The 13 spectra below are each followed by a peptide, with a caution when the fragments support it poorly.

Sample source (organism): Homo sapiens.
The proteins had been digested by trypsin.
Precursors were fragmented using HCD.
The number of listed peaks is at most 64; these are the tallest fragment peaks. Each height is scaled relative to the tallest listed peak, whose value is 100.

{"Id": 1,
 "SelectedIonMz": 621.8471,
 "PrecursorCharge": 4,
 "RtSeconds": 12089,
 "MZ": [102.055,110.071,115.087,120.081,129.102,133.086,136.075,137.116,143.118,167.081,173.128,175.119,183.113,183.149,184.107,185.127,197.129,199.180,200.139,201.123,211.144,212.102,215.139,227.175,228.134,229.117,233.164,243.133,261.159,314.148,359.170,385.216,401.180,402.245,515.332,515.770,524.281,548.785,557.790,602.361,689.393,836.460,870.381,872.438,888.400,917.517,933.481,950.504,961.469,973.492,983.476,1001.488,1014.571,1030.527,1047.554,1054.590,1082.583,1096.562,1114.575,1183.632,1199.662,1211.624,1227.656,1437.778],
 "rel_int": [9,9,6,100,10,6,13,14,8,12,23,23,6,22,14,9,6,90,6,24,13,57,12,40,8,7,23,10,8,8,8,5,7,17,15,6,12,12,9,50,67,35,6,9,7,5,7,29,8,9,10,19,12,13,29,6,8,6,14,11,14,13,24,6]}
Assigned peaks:
y1	175.119
y3	402.245
y4	515.332
y5	602.361
y6	689.393
y7	836.460
y8	950.504
y9	1047.554
y9++	524.281
b2	227.175
b10	1114.575
b10++	557.790
b11	1227.656
y3-NH3	385.216
y8-NH3	933.481
y9-NH3	1030.527
y9-NH3++	515.770
b10-H2O	1096.562
b10-H2O++	548.785
a2	199.180
a11	1199.662
internal IS-CO	173.128
internal IS-H2O	183.113
internal LP-CO	183.149
internal PN-CO	184.107
internal LN-CO	200.139
internal IS	201.123
internal LP	211.144
internal PN	212.102
internal LE-CO	215.139
internal LN	228.134
internal LE	243.133
internal PNF	359.170
imm(E)	102.055
imm(F)	120.081
Likeliest peptide: LLEGEESRISLPLPNFSSLNLR
ID confidence: 98%
Modifications: none
Cleavages seen: 11 of 21

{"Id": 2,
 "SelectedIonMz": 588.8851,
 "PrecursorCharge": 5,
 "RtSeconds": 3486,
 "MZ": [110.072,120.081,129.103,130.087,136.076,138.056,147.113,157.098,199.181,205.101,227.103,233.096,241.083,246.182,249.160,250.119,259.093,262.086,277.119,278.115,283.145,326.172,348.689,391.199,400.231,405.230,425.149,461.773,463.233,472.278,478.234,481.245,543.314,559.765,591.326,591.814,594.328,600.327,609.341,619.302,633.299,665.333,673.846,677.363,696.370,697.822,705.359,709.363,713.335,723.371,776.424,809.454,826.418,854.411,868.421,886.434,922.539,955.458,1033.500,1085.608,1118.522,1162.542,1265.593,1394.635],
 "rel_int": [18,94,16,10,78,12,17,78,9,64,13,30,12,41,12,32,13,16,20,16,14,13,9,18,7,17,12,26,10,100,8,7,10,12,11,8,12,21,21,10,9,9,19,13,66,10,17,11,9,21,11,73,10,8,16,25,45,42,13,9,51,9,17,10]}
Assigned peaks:
y1	147.113
y2	246.182
y4	472.278
y5	609.341
y6	696.370
y6++	348.689
y7	809.454
y7++	405.230
y8	922.539
y8++	461.773
y9	1085.608
y10++	600.327
y11++	673.846
y12++	709.363
b2	233.096
b6	713.335
b7	826.418
b8	955.458
b8++	478.234
b9	1118.522
b9++	559.765
b10	1265.593
b10++	633.299
b11	1394.635
b11++	697.822
y1-H2O	129.103
y1-NH3	130.087
y5-H2O	591.326
y10-NH3++	591.814
y11-NH3++	665.333
y12-CH4SO++	677.363
a2	205.101
internal PE	227.103
internal EE-H2O	241.083
internal NY-CO	250.119
internal EE	259.093
internal M[+15.9949]N	262.086
internal FE	277.119
internal NY	278.115
internal PEV	326.172
internal NYL	391.199
internal M[+15.9949]NY	425.149
internal HPEV	463.233
internal ETLH	481.245
imm(H)	110.072
imm(F)	120.081
imm(Y)	136.076
Likeliest peptide: TMETLHLEYFEEAM[+15.9949]NYLLSHPEVK
ID confidence: 99%
Modifications: oxidation on M14
Cleavages seen: 18 of 23

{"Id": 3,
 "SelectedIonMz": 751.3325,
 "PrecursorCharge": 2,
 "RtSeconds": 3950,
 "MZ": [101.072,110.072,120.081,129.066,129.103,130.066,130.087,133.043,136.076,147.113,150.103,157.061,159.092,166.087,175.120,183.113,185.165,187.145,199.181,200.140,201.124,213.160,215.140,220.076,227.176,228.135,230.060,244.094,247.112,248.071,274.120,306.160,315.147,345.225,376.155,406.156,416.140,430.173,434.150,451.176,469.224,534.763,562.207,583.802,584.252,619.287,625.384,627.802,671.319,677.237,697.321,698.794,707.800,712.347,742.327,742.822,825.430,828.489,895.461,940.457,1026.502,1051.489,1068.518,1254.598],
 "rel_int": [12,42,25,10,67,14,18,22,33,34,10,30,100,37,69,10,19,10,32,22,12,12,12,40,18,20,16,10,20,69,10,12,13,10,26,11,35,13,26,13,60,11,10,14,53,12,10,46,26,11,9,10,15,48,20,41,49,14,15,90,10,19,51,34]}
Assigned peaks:
y1	175.120
y2	306.160
y3	469.224
y4	584.252
y5	712.347
y6	825.430
y7	940.457
y8	1068.518
y8++	534.763
y9	1254.598
y9++	627.802
y10++	671.319
b2	248.071
b3	434.150
b4	562.207
b5	677.237
y8-NH3	1051.489
y9-NH3++	619.287
b2-H2O	230.060
b3-H2O	416.140
a1	133.043
a2	220.076
a3	406.156
precursor-H2O++	742.327
precursor-NH3++	742.822
internal QD	244.094
internal SW	274.120
internal WQ	315.147
internal WQD	430.173
imm(Q)	101.072
imm(Y)	136.076
imm(W)	159.092
Likeliest peptide: C[+57.0215]SWQDLKDYMR
ID confidence: 95%
Modifications: carbamidomethylation on C1
Cleavages seen: 10 of 10

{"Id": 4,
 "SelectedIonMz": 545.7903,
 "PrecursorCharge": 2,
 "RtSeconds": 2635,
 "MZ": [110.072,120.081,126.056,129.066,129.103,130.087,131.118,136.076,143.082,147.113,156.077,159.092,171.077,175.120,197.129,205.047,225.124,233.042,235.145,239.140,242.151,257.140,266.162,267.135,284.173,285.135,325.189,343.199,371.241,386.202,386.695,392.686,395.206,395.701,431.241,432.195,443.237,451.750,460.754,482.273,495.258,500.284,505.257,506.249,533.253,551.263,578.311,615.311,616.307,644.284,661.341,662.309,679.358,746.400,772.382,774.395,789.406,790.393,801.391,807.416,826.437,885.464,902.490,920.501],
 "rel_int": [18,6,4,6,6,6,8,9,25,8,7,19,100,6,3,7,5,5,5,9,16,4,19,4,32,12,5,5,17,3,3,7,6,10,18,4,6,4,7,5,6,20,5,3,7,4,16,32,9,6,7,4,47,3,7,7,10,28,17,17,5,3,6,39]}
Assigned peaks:
y1	147.113
y2	284.173
y3	431.241
y4	578.311
y5	679.358
y7	920.501
y7++	460.754
b1	171.077
y1-H2O	129.103
y1-NH3	130.087
y2-H2O	266.162
y5-H2O	661.341
y6-NH3	790.393
y6-H2O++	395.206
y6-NH3++	395.701
y7-H2O	902.490
y7-H2O++	451.750
b2-NH3	267.135
b4-H2O	495.258
a1	143.082
internal LQ	242.151
internal FH-CO	257.140
internal FH	285.135
internal LQT-H2O	325.189
internal LQT	343.199
internal TFFH	533.253
imm(H)	110.072
imm(F)	120.081
Likeliest peptide: [+42.0106]-QLQTFFHK
ID confidence: 50%
Could also be: [+42.0106]-QIQTFFHK (confidence 50%)

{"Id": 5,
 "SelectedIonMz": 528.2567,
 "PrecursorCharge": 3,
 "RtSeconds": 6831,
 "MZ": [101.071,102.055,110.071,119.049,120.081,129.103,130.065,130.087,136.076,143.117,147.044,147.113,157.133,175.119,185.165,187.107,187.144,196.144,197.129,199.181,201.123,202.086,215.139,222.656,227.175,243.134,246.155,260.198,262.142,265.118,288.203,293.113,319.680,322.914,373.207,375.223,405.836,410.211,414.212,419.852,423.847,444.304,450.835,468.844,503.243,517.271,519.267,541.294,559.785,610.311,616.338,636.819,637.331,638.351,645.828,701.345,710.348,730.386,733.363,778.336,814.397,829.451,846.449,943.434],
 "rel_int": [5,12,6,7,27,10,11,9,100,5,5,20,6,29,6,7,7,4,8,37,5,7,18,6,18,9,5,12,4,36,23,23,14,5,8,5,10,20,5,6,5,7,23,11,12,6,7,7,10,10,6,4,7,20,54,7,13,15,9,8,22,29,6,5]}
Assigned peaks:
y1	175.119
y2	288.203
y3	444.304
y3++	222.656
y6++	410.211
y8++	503.243
y9++	559.785
y10++	610.311
y11++	645.828
y12++	710.348
b2	293.113
y11-H2O++	636.819
y12-H2O++	701.345
a2	265.118
internal TI-CO	187.144
internal TI-H2O	197.129
internal TI	215.139
imm(E)	102.055
imm(Y)	136.076
Likeliest peptide: YEATIADMEDRLR
ID confidence: 99%
Modifications: none
Cleavages seen: 9 of 12

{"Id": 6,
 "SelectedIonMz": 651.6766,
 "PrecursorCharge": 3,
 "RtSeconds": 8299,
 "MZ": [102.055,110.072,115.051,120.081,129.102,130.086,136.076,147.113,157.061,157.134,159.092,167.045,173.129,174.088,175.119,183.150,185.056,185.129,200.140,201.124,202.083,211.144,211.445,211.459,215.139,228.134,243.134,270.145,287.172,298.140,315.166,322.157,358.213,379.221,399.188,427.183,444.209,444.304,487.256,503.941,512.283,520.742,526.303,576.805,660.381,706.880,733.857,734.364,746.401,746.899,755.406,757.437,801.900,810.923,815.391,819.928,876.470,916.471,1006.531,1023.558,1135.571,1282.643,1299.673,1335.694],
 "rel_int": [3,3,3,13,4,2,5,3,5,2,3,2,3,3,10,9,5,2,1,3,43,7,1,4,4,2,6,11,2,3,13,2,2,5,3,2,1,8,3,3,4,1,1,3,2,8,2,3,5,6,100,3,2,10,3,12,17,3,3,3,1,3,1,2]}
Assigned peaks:
y1	175.119
y3	444.304
y5	660.381
y8	1023.558
y8++	512.283
y9++	576.805
y10	1299.673
y11++	706.880
y12++	755.406
y13++	819.928
y14++	876.470
b2	202.083
b3	315.166
b4	444.209
y8-NH3	1006.531
y9-NH3	1135.571
y10-NH3	1282.643
y12-H2O++	746.401
y12-NH3++	746.899
y13-H2O++	810.923
b2-NH3	185.056
b3-NH3	298.140
b4-NH3	427.183
a2	174.088
a3	287.172
internal PL-CO	183.150
internal NL-CO	200.140
internal PL	211.144
internal IT	215.139
internal NL	228.134
internal LE	243.134
internal PLF	358.213
internal EPLF	487.256
imm(E)	102.055
imm(F)	120.081
imm(Y)	136.076
Likeliest peptide: SNLEPLFESYITN[+0.9840]LRR
ID confidence: 99%
Modifications: deamidation on N13
Cleavages seen: 10 of 15

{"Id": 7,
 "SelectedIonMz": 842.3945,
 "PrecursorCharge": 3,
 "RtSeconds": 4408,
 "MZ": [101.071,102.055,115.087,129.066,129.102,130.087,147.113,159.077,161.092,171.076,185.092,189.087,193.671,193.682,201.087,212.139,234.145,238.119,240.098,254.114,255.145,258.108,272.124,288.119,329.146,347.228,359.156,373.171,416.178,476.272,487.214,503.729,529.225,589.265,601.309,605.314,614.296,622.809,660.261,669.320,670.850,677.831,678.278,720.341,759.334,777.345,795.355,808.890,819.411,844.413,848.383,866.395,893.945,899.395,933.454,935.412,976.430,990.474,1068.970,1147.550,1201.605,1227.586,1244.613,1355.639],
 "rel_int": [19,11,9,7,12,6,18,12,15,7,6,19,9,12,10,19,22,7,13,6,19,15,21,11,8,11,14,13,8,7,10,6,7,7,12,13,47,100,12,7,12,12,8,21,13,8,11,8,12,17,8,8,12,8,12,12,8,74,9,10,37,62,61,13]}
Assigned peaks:
y1	147.113
y2	234.145
y3	347.228
y4	476.272
y5	605.314
y6	720.341
y7	819.411
y8	933.454
y9	990.474
y10	1147.550
y11	1244.613
y11++	622.809
b2	189.087
b8	795.355
b9	866.395
y1-H2O	129.102
y1-NH3	130.087
y11-NH3	1227.586
y11-NH3++	614.296
y12-NH3	1355.639
y12-H2O++	677.831
b2-H2O	171.076
b3-H2O	272.124
b4-H2O	373.171
b7-H2O	678.278
b8-H2O	777.345
b9-H2O	848.383
b10-H2O	935.412
a2	161.092
internal AS	159.077
internal AE	201.087
internal EQ-H2O	240.098
internal PR[+0.9840]	255.145
internal EQ	258.108
internal SAE	288.119
internal AEQ	329.146
internal ASAE	359.156
internal SAEQ	416.178
imm(Q)	101.071
imm(E)	102.055
Likeliest peptide: TSTTSSMVASAEQPR[+0.9840]GNVDEELSK
ID confidence: 99%
Modifications: citrullination on R15
Cleavages seen: 14 of 23

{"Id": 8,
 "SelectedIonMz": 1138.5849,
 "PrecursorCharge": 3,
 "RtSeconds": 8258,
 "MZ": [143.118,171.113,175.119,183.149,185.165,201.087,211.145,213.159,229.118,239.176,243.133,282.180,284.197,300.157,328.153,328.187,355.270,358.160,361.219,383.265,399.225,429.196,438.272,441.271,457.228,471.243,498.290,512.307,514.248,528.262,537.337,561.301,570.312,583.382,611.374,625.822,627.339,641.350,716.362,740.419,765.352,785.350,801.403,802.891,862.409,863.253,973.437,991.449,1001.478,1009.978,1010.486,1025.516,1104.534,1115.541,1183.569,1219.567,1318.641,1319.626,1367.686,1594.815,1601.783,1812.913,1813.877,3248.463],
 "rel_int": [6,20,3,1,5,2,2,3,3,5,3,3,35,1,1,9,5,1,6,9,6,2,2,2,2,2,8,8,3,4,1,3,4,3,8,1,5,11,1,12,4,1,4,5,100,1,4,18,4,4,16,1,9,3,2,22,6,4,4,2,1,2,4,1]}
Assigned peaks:
y1	175.119
y3	361.219
y7	765.352
y8	862.409
y9	991.449
y10	1104.534
y11	1219.567
y12	1318.641
y13++	716.362
y9-H2O	973.437
b3-H2O	282.180
internal LV-CO	185.165
internal EA	201.087
internal LV	213.159
internal DL	229.118
internal LE	243.133
internal LVD	328.187
internal DLE	358.160
internal ILVD	441.271
internal VDLE	457.228
Likeliest peptide: ISVYYNEATGGKYVPRAILVDLEPGTMDSVR
ID confidence: 90%
Modifications: none
Cleavages seen: 9 of 30

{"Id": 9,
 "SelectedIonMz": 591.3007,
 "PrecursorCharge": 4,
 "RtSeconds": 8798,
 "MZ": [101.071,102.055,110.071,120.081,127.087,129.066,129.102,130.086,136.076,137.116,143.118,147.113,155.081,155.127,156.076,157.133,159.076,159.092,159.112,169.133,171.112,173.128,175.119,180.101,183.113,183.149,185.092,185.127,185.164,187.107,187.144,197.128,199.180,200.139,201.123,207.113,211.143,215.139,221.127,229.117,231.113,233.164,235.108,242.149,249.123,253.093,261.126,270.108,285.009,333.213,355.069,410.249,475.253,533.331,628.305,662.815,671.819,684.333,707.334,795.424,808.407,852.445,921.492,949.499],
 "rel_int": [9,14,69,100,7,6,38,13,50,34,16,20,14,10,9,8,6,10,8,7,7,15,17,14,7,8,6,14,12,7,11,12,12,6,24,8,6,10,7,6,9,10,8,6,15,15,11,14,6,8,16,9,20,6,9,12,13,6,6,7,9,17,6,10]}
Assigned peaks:
y1	147.113
y3	333.213
y5	533.331
y7	795.424
y8	852.445
y9	949.499
y9++	475.253
b2	253.093
b11++	628.305
b12++	671.819
b13++	707.334
y1-H2O	129.102
y1-NH3	130.086
y4-NH3++	215.139
b12-H2O++	662.815
internal PGD	270.108
imm(E)	102.055
imm(H)	110.071
imm(F)	120.081
Likeliest peptide: HDGAFLIRESESAPGDFSLSVK
ID confidence: 90%
Modifications: none
Cleavages seen: 9 of 21

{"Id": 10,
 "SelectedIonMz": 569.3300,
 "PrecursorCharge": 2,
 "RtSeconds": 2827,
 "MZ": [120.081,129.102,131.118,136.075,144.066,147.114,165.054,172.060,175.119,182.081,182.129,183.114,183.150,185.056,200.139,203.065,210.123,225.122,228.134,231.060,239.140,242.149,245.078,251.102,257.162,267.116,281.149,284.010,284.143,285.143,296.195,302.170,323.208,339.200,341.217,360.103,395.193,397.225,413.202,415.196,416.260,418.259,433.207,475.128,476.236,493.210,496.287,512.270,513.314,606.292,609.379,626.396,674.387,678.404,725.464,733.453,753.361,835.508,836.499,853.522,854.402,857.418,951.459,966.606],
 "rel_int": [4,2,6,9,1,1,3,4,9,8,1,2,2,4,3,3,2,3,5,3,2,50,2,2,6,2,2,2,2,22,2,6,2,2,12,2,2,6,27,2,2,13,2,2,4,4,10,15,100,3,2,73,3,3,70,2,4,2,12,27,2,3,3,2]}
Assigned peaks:
y1	175.119
y3	416.260
y4	513.314
y4++	257.162
y5	626.396
y6	725.464
y7	853.522
y8	966.606
b1	172.060
b2	285.143
b3	413.202
b4	512.270
y4-NH3	496.287
y7-NH3	836.499
b3-H2O	395.193
a1	144.066
internal QV-CO	200.139
internal QV	228.134
internal IQ	242.149
internal PLQ	339.200
internal IQV	341.217
Likeliest peptide: [+42.0106]-EIQVIPLQR
ID confidence: 90%
Modifications: acetylation on the N-terminus
Cleavages seen: 7 of 8

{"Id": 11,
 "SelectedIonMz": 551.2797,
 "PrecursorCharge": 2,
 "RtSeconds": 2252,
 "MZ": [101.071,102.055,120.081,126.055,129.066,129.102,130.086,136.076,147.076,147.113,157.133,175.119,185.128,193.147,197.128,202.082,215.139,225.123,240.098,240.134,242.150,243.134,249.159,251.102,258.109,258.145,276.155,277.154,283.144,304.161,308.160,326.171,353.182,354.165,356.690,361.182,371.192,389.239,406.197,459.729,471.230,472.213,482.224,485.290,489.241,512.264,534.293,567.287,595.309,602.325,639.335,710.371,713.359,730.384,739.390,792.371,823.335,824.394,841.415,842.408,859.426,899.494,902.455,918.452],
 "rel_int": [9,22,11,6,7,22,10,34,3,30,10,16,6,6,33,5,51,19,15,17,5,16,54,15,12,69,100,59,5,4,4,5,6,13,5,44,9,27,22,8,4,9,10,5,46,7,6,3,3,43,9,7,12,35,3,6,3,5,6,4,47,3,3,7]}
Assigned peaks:
y1	175.119
y2	304.161
y3	361.182
y4	489.241
y5	602.325
y6	730.384
y7	859.426
b2	243.134
y4-H2O	471.230
y4-NH3	472.213
y6-NH3	713.359
y6-H2O++	356.690
y7-H2O	841.415
y7-NH3	842.408
b2-H2O	225.123
b3-H2O	354.165
b4-H2O	482.224
b5-H2O	595.309
a1	102.055
a2	215.139
internal LEQ-H2O	353.182
internal LEQ	371.192
imm(Q)	101.071
Likeliest peptide: Q[+0.9840]LEQLQGER
ID confidence: 95%
Modifications: deamidation on Q1
Cleavages seen: 7 of 8

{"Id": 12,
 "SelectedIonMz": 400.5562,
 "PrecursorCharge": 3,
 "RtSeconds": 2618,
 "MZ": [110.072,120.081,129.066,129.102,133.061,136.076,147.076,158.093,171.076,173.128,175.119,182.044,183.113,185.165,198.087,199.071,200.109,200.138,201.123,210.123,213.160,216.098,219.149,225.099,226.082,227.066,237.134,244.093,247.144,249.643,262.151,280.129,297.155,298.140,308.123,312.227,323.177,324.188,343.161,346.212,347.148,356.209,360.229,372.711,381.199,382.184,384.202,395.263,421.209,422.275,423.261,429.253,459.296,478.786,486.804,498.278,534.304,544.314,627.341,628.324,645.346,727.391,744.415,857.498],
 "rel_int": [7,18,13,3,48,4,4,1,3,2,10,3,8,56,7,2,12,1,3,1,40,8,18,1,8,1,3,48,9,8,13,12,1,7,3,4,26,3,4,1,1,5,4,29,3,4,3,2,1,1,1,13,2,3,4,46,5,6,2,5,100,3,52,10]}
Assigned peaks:
y1	175.119
y2	262.151
y3++	200.109
y4	498.278
y4++	249.643
y5	645.346
y5++	323.177
y6	744.415
y6++	372.711
y7	857.498
y7++	429.253
y8++	478.786
b2	244.093
b3	343.161
y1-NH3	158.093
y3-H2O	381.199
y3-NH3	382.184
y5-H2O	627.341
y5-NH3	628.324
y6-NH3	727.391
y9-NH3++	534.304
b2-H2O	226.082
b2-NH3	227.066
a2	216.098
internal VL-CO	185.165
internal VL	213.160
internal VF-CO	219.149
internal HS	225.099
internal VH	237.134
internal VF	247.144
internal VLV	312.227
internal VFV	346.212
internal LVF	360.229
internal FVH	384.202
internal VLVF	459.296
imm(H)	110.072
imm(F)	120.081
Likeliest peptide: N[+0.9840]QVLVFVHSR
ID confidence: 70%
Could also be: NQ[+0.9840]VLVFVHSR (confidence 25%)

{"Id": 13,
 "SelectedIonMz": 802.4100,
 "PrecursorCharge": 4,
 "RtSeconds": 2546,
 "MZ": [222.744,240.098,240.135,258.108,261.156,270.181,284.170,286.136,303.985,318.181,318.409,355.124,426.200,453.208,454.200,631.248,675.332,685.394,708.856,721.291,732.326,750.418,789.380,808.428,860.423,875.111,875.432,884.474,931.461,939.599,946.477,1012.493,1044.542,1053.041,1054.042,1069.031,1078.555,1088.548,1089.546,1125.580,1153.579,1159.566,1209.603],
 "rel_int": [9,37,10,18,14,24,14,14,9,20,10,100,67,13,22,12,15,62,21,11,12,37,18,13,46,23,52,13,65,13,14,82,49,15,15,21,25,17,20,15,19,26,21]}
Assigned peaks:
y5	675.332
y6	789.380
y7	860.423
y8	931.461
y9	1044.542
y10	1159.566
y12++	708.856
y15++	875.432
y18++	1053.041
y19++	1088.548
y21++	1209.603
b2-NH3	240.098
b3-NH3	355.124
b4-H2O	453.208
b4-NH3	454.200
b9-H2O	1012.493
internal VLG	270.181
internal LGF	318.181
Likeliest peptide: QQDVLGFLEANKIGFEEKDIAANEENRK picked at isotope +1
ID confidence: 90%
Modifications: none
Cleavages seen: 11 of 27